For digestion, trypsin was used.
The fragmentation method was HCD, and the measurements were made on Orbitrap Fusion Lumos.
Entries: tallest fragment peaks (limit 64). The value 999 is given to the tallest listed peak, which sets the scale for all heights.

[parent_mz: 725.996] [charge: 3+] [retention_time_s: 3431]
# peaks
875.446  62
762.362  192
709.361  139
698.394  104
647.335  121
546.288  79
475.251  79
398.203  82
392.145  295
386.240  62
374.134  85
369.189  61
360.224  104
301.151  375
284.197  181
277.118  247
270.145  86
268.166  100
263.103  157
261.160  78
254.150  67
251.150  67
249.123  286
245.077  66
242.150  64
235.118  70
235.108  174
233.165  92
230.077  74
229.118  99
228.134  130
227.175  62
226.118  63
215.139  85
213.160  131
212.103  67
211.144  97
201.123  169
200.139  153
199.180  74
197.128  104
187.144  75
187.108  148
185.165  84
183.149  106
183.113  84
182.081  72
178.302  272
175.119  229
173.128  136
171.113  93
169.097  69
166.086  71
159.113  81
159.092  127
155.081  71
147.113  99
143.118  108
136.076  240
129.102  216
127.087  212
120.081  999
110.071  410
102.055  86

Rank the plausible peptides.
- FEDFEFDLGNSLDTADNVK, probability 99%

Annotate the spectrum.
102.055 -> Imm-E | 120.081 -> Imm-F | 129.102 -> y1-H2O | 147.113 -> y1 | 249.123 -> a2 | 277.118 -> b2 | 360.224 -> y3 | 374.134 -> b3-H2O | 392.145 -> b3 | 475.251 -> y4 | 546.288 -> y5 | 647.335 -> y6 | 762.362 -> y7 | 875.446 -> y8